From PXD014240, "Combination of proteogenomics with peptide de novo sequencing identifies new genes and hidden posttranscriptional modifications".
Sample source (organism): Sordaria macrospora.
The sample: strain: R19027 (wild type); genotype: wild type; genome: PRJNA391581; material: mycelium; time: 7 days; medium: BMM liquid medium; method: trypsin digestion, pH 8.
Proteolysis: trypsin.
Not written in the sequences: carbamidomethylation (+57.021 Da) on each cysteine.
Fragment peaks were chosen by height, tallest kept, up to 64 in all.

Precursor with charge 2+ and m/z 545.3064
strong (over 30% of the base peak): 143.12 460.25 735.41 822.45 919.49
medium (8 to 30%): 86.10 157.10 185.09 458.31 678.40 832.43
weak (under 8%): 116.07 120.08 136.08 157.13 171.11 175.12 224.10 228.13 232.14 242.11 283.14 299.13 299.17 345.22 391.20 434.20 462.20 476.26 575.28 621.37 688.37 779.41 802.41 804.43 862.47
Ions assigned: 175.12 is y1 +R; 232.14 is y2 +G; 345.22 is y3 +I; 458.31 is y4 +L; 621.37 is y5 +Y; 678.40 is y6 +G; 735.41 is y7 +G; 822.45 is y8 +S; 919.49 is y9 +P; 460.25 is y9(2+); 171.11 is b2 +GL; 804.43 is y8-H2O; 143.12 is a2; 157.10 is internal PS-CO; 185.09 is internal PS; 224.10 is internal PSG-H2O; 242.11 is internal PSG; 299.13 is internal PSGG; 391.20 is internal GGYL; 462.20 is internal PSGGY; 575.28 is internal PSGGYL; 86.10 is immonium L/I; 136.08 is immonium Y
Match: GLPSGGYLIGR
Confidence: 0.99
Modified residues: none
Precursor mass error: +0.4 ppm
Protein match: Uncharacterized protein (SMACR_00634, A0A8S8ZTG5)
Position in protein: 193-203
Observed mass: 1088.598 Da
Order not fixed by the main ion series: G1-L2